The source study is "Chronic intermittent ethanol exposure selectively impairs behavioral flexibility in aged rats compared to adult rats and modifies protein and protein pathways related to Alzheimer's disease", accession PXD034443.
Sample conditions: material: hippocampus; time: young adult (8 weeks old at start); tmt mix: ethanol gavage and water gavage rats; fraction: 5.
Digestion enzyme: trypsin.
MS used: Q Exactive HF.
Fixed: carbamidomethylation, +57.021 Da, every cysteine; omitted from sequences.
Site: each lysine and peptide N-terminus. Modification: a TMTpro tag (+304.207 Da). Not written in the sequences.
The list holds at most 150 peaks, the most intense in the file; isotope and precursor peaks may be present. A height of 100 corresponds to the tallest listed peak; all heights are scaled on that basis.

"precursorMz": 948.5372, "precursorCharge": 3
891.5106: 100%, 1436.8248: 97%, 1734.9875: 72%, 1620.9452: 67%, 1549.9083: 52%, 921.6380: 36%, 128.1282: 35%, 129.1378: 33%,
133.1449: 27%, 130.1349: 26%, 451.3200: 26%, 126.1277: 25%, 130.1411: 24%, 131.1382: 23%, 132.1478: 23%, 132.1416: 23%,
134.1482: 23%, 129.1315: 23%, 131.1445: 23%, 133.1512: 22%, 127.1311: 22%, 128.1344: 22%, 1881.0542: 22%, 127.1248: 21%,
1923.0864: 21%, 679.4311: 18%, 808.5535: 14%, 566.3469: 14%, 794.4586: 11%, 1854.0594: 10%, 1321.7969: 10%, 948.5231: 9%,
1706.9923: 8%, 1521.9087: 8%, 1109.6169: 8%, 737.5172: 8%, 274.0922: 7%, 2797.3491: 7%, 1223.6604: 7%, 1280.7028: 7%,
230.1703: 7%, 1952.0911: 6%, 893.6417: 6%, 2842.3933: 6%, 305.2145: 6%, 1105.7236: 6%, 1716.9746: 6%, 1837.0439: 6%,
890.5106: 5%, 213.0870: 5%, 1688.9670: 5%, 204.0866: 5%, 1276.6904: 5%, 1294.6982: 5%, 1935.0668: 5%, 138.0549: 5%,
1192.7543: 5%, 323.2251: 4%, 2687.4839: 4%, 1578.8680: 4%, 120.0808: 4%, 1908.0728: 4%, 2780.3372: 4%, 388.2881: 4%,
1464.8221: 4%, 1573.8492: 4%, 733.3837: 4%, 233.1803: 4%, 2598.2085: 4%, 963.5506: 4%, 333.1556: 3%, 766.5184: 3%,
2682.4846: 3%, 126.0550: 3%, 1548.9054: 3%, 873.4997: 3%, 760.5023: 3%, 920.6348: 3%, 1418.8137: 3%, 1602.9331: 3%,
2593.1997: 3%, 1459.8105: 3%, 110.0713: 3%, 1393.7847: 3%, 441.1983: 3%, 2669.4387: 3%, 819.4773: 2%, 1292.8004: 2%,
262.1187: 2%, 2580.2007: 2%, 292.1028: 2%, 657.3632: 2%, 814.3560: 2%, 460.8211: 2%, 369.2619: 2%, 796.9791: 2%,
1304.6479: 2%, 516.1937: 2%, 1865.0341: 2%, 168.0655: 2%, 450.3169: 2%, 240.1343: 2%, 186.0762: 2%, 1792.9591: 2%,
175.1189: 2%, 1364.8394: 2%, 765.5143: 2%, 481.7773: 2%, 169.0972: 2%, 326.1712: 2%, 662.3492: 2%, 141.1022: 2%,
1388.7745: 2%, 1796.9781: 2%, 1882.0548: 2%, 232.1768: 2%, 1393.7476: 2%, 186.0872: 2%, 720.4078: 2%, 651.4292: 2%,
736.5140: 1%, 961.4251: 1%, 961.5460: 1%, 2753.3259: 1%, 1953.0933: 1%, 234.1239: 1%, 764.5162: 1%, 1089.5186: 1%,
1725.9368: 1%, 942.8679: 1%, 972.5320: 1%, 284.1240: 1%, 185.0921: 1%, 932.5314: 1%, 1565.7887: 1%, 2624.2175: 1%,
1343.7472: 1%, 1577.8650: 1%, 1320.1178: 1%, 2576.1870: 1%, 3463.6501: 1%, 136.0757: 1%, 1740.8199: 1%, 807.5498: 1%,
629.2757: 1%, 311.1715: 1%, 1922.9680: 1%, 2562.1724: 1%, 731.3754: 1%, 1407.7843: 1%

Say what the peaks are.
y1 +K (451.3200); y2 +D (566.3469); y3 +L (679.4311); y4 +D (794.4586); y5 +P (891.5106); y6^2+ +A (481.7773); y7 +F (1109.6169); y8 +N (1223.6604); y9 +A (1294.6982); y10 +L (1407.7843); y15 (1922.9680); b1 +K (737.5172); b1^2+ (369.2619); b2 +A (808.5535); b3 +L (921.6380); b5 +PS (1105.7236); b6 +S (1192.7543); b7 +E (1321.7969); b8 +D (1436.8248); b9 +L (1549.9083); b10 +A (1620.9452); b11 +N (1734.9875); y5-18 (873.4997); y9-18 (1276.6904); b8-18 (1418.8137); b10-18 (1602.9331); b11-18 (1716.9746); b12-17 (1865.0341); b12-18^2+ (932.5314); b13-18 (1935.0668); a3 (893.6417); a9 (1521.9087); a11 (1706.9923); precursor-17^3+ (942.8679); int(AP-28) (141.1022); int(AP) (169.0972); int(PS) (185.0921); int(AN) (186.0872); int(PD) (213.0870); int(NF-28) (234.1239); int(NF) (262.1187); int(APD) (284.1240); int(PDL) (326.1712); int(ANF) (333.1556); int(PDLD) (441.1983); int(PSSED) (516.1937); int(PSSEDL) (629.2757); imm(F) (120.0808); whole tag (305.2145); reporter (126.1277); reporter (127.1248); reporter (127.1311); reporter (128.1282); reporter (128.1344); reporter (129.1315); reporter (129.1378); reporter (130.1349); reporter (130.1411); reporter (131.1382); reporter (131.1445); reporter (132.1416); reporter (132.1478); reporter (133.1449); reporter (133.1512); reporter (134.1482)

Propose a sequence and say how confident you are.
KALPSSEDLANFAPDLDK
Probability correct: 0.99

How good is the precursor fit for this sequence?
The mass error is 0.0 ppm, as the calculated m/z is 948.5372.

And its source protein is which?
Dynamin-like GTPase OPA1, mitochondrial (Opa1, Q2TA68), residues 154 to 171.

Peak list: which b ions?
b1, b2, b3, b5, b6, b7, b8, b9, b10 and b11.